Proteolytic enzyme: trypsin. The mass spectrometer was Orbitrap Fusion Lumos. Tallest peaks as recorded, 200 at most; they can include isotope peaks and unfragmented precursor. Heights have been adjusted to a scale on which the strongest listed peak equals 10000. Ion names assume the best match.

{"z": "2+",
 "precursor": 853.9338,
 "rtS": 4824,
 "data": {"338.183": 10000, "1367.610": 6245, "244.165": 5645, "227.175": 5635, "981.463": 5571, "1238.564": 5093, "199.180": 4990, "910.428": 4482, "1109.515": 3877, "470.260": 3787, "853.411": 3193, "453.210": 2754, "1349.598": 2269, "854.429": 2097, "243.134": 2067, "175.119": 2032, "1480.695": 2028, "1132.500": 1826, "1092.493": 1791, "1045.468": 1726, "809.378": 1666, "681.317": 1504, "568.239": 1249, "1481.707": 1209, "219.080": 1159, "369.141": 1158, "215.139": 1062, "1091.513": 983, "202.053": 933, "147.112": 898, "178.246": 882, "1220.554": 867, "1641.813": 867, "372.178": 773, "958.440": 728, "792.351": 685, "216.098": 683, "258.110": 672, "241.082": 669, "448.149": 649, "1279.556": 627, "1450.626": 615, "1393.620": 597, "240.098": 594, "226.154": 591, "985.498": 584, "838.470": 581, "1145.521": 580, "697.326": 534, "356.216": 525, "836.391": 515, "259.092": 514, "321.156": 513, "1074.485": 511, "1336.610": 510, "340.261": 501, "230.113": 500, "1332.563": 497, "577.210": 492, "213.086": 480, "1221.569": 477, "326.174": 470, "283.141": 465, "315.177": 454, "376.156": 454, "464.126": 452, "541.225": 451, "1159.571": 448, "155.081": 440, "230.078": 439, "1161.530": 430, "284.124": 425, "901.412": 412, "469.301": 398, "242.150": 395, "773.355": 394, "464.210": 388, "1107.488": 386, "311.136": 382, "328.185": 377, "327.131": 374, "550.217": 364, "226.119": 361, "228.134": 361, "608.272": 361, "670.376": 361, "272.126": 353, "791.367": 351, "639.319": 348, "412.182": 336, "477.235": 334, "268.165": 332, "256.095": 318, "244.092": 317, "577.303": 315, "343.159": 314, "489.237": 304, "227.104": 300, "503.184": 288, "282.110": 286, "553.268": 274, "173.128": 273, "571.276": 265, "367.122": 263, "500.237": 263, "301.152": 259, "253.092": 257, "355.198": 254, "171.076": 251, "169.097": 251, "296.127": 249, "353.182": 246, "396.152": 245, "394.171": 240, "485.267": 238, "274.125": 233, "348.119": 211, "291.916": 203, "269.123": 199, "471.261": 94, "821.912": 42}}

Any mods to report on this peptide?
No, nothing to report.

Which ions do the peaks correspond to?
y1 (175.119) | a2 (199.180) | int. IE-CO (215.139) | b2 (227.175) | int. TQ (230.113) | int. EQ-H2O (240.098) | int. EE-H2O (241.082) | int. QL (242.150) | int. IE (243.134) | int. EQ (258.110) | int. EE (259.092) | int. QAT-H2O (283.141) | int. QAT (301.152) | y2-NH3 (321.156) | y2 (338.183) | b3 (340.261) | int. LIE (356.216) | int. IEE (372.178) | y3 (453.210) | b4 (469.301) | int. IEEQ (500.237) | y4 (568.239) | y5 (681.317) | y6-H2O (791.367) | y6-NH3 (792.351) | y6 (809.378) | y7 (910.428) | y8 (981.463) | y9-H2O (1091.513) | y9-NH3 (1092.493) | y9 (1109.515) | y10-H2O (1220.554) | y10 (1238.564) | y11-H2O (1349.598) | y11 (1367.610) | y12 (1480.695) | y12 iso1 (1481.707)

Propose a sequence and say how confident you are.
LLIEEQATQLDDYR
Match probability: 0.99

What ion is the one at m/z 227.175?
Ion b2 is the peak at m/z 227.175: the first 2 residues (LL), charge 1+.